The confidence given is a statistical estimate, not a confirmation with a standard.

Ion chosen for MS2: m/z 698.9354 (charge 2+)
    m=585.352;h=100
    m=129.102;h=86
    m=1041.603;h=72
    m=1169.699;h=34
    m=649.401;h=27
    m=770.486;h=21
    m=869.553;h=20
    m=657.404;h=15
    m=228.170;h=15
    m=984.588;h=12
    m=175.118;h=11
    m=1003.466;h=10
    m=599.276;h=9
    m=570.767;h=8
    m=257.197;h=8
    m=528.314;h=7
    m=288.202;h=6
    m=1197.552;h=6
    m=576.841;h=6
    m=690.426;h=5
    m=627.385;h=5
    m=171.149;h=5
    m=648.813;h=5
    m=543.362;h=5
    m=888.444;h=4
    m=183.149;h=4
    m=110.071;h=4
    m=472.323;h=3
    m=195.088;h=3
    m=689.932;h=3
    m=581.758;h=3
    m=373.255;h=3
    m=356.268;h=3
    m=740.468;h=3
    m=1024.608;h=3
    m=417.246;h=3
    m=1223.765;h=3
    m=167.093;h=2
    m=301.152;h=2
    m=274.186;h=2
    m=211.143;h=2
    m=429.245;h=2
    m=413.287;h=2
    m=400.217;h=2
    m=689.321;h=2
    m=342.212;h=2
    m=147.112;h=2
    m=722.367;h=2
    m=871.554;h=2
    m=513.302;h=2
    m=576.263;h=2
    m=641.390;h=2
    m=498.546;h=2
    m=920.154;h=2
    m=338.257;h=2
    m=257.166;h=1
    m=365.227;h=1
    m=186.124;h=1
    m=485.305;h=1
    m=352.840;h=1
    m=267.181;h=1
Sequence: VKKGDVLNAVVVR, high
Chemical formula: C62H113N19O17
Matched intensity: 68%
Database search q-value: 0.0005
Measured neutral mass: 1395.856 Da
Assigned peaks:
y1	175.118
y2	274.186
y3	373.255
y4	472.323
y5	543.362
y6	657.404
y7	770.486
y8	869.553
y9	984.588
y10	1041.603
y11	1169.699
y11^2+	585.352
y12^2+	649.401
b2	228.170
b3	356.268
b4	413.287
b5	528.314
b6	627.385
b7	740.468
b10	1024.608
y11-NH3^2+	576.841
b2-NH3	211.143
b3-H2O	338.257
p-H2O^2+	689.932
p-NH3^2+	690.426
internal-KG	186.124
internal-KK	257.197
internal-KGD	301.152
internal-KGDV	400.217
internal-KKGD	429.245

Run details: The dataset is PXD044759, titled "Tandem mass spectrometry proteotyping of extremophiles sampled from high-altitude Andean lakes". Conditions of this sample: organism: unclassified Chromatiaceae bacterium; strain: isolate SS13; material: cells. Cleavage enzyme: trypsin. Instrument of acquisition: Q Exactive HF.